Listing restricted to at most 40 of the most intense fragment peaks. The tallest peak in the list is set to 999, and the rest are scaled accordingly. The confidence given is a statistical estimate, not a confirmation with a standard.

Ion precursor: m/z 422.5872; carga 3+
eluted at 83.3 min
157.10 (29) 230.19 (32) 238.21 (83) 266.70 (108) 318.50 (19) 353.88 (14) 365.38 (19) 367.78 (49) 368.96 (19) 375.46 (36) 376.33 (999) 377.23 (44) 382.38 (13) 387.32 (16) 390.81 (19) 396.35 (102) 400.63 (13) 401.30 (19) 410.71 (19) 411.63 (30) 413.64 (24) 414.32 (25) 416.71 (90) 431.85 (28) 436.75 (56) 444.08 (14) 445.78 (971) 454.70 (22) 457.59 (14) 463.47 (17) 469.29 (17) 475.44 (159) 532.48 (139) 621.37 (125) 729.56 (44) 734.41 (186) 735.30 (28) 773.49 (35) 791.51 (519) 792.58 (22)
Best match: [TMT6plex]-FEDLGVK[TMT6plex]
ID confidence: high
Modified residues: a TMT 6/10/11-plex tag on the N-terminus and a TMT 6/10/11-plex tag on K7
Chemical formula: C53[13C]8H98N10[15N]2O16
Explained intensity: 63%
Source protein: Trifunctional enzyme subunit alpha, mitochondrial (Hadha, Q8BMS1)
Residues: 449-455
Taxon: Mus musculus
Termini: one end was not made by the enzyme
Fragment annotation:
ion	m/z
y1	376.33
b5	791.51
b4	734.41
y2	475.44
y3	532.48
b3	621.37
y3(2+)	266.70
b5(2+)	396.35
p-H2O(3+)	416.71
y2(2+)	238.21
b4(2+)	367.78
b5-H2O	773.49
b4 iso1	735.30
b5 iso1	792.58

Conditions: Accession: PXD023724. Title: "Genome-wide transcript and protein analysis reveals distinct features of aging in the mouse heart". Derived from Mus musculus. Experimental condition: strain: Diversity Outbred; material: heart; mixed in run: 10 mice of ages 6, 12 and 18 months, both sexes. Digestion was done with trypsin. Run on Orbitrap Fusion, fragmented with CID. Fragments were measured at unit resolution, so match them within 0.5 m/z.